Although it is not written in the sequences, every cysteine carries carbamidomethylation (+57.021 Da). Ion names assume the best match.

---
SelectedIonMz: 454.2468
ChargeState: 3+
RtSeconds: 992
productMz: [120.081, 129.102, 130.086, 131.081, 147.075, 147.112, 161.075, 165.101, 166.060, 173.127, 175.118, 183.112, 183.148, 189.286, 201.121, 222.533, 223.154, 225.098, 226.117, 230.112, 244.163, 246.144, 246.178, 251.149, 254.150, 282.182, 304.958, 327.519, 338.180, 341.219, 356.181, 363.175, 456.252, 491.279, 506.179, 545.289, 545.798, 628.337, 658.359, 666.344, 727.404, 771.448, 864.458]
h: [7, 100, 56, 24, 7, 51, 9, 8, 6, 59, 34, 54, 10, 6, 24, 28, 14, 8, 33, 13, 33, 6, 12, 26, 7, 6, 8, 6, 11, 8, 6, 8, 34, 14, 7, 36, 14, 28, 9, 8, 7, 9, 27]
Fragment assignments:
| m/z | ion |
|---|---|
| 129.10 | y1-H2O |
| 130.09 | y1-NH3 |
| 147.11 | y1 |
| 173.13 | a2 |
| 183.11 | b2-H2O |
| 201.12 | b2 |
| 226.12 | internal PQ |
| 244.16 | a3 |
| 246.14 | y5^2+ |
| 246.18 | y2 |
| 254.15 | b3-H2O |
| 363.18 | internal PQH |
| 491.28 | y5 |
| 545.29 | y10^2+ |
| 628.34 | y6 |
| 727.40 | y7 |
| 864.46 | y8 |
Sequence: LSAPQHVHGSTVK
Estimated probability: 99%
Other possibilities: -
Molecular formula: C59H97N19O18
Calculated mass: 1359.7259 Da
Cleavages seen: 8 of 12
From protein: Zinc finger CCHC domain-containing protein 2 (Zcchc2, Q69ZB8)
Species: Mus musculus
Order taken from the database: L1-S2, P4-Q5, G9-T11

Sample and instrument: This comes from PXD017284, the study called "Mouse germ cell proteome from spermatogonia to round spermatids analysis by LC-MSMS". Organism(s): Mus musculus. Cleavage enzyme: trypsin. Mass spectrometer Q Exactive HF, fragmentation HCD.